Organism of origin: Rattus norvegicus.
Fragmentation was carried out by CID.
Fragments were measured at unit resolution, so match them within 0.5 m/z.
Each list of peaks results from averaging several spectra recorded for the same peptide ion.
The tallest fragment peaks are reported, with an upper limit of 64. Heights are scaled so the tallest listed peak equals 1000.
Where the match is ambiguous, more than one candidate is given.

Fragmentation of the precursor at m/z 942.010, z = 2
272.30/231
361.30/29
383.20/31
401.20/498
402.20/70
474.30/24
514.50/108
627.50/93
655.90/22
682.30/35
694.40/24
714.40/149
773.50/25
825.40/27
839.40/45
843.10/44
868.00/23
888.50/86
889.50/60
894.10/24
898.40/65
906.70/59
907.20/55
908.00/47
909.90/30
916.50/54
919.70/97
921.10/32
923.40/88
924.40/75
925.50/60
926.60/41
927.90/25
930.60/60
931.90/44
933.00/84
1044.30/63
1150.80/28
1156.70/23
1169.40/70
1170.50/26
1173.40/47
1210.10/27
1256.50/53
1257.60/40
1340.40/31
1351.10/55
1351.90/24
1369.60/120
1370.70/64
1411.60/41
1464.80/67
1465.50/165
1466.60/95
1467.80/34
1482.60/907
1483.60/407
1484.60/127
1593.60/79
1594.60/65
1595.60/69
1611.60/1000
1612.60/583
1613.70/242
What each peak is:
272.30,y2
383.20,y3-H2O
401.20,y3
402.20,y3 isotope
514.50,y4
627.50,y5
682.30,a6
714.40,y6
825.40,y7-H2O
839.40,b7
930.60,y8
933.00,parent-H2O(2+)
1169.40,b10
1170.50,b10 isotope
1256.50,b11
1257.60,b11 isotope
1369.60,b12
1370.70,b12 isotope
1464.80,b13-H2O
1482.60,b13
1483.60,b13 isotope
1611.60,b14
1612.60,b14 isotope
Putative peptide: LLQEILENSESLLEPR (prob. 0.99)
Modifications: none; Theoretical neutral mass: 1882.0048 Da; Matched intensity: 67%; Protein's organism: Rattus norvegicus; Stretches of unproven order: L1-E7, S9-E10, P15-R16